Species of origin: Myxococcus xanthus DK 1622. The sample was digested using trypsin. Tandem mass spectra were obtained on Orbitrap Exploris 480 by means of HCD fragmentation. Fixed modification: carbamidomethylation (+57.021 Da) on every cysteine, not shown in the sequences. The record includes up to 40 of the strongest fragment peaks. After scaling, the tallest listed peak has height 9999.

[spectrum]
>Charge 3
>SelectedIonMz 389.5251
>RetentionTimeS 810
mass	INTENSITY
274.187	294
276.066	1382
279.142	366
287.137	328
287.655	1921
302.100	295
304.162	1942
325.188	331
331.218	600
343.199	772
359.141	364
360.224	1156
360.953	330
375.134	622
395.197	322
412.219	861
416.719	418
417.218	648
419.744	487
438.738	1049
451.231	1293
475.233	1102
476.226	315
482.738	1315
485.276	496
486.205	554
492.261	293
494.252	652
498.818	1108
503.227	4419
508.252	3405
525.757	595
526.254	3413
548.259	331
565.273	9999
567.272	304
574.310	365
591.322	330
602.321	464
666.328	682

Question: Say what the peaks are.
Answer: 304.162 y(2) +ER | 451.231 y(3) +F | 508.252 y(4) +G | 565.273 y(5) +G | 343.199 b(3) +KVD | 503.227 b(4) +C | 287.137 y(2)-NH3 | 325.188 b(3)-H2O | 486.205 b(4)-NH3 | 475.233 a(4) | 276.066 internal DC | 375.134 internal VDC

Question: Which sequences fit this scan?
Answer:
1. KVDCVGGFER	99%

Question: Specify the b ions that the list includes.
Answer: b3 and b4.

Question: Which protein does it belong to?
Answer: Uncharacterized protein (MXAN_3383, Q1D6Z3), residues 267 to 276.